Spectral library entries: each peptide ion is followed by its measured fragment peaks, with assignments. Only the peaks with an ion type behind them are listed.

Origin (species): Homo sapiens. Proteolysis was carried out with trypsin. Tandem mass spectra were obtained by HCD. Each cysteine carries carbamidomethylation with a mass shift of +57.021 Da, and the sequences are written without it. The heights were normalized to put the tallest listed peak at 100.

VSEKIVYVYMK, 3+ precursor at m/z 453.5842
129.102; 100 "y1-H2O"
441.217; 69 "y3"
703.349; 68 "y5"
136.076; 61 "Imm-Y"
540.286; 47 "y4"
802.415; 47 "y6"
147.113; 44 "y1"
278.154; 27 "y2"
557.331; 24 "b5"
159.113; 23 "a2"
656.400; 23 "b6"
819.466; 22 "b7"
187.108; 21 "b2"
458.261; 20 "internal SEKI"
130.086; 19 "y1-NH3"
235.145; 19 "internal VY-CO"
529.334; 19 "a5"
240.134; 19 "internal EK-H2O"
263.138; 10 "internal VY"
371.230; 8 "internal EKI"
258.144; 7 "internal EK"
444.249; 6 "b4"
426.201; 6 "internal YVY"
Confidence in the match: 99%

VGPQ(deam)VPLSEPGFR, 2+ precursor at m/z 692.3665
902.471; 100 "y8"
227.102; 23 "internal PQ(deam)"
476.261; 18 "y4"
284.124; 15 "internal GPQ(deam)"
383.192; 15 "b4"
355.197; 13 "a4"
199.107; 10 "internal PQ(deam)-CO"
326.171; 10 "internal PQ(deam)V"
454.265; 8 "a5"
459.234; 8 "y4-NH3"
1001.540; 8 "y9"
175.119; 7 "y1"
365.182; 4 "b4-H2O"
129.102; 3 "a2"
805.419; 3 "y7"
120.080; 3 "Imm-F"
885.448; 3 "y8-NH3"
155.082; 3 "internal GP"
1130.576; 2 "y10"
229.118; 2 "internal Q(deam)V"
482.260; 2 "b5"
Confidence in the match: 99%